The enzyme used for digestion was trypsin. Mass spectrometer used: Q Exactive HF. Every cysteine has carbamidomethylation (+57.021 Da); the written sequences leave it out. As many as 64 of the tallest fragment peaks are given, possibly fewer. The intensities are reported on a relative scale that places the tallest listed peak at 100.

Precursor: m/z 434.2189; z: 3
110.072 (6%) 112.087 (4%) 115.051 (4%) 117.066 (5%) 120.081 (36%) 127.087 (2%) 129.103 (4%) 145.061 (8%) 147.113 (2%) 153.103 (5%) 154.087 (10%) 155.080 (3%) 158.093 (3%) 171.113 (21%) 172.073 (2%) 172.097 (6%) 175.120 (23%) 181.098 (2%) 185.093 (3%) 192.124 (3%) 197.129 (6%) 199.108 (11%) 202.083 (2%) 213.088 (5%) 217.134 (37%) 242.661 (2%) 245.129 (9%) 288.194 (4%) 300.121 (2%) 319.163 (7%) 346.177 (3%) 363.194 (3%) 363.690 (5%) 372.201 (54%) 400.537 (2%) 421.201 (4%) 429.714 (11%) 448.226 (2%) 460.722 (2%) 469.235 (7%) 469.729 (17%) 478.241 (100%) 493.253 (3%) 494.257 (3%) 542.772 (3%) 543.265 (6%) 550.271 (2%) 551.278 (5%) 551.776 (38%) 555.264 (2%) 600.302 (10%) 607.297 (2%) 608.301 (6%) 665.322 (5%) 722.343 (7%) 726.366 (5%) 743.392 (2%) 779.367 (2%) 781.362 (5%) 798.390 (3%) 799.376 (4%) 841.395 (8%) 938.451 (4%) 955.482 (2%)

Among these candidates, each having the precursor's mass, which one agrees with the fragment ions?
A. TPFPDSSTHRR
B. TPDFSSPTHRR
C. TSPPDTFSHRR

Result: A, TPFPDSSTHRR. Ion matches (b and y): 10 for A, 5 for B and 2 for C.

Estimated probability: 0.99
Matched peaks:
110.072 → immonium H
112.087 → immonium R-17
120.081 → immonium F
158.093 → y1-17
171.113 → a2
175.120 → y1
181.098 → b2-18
185.093 → int PD-28
199.108 → b2
213.088 → int PD
217.134 → int PF-28
245.129 → int PF
300.121 → int PDS
319.163 → y8^3+
346.177 → b3
363.194 → y6-18^2+
363.690 → y6-17^2+
372.201 → y6^2+
400.537 → y10^3+
421.201 → y7-17^2+
429.714 → y7^2+
469.235 → y8-18^2+
469.729 → y8-17^2+
478.241 → y8^2+
542.772 → y9-18^2+
543.265 → y9-17^2+
551.776 → y9^2+
600.302 → y10^2+
726.366 → y6-17
743.392 → y6
841.395 → y7-17
938.451 → y8-17
955.482 → y8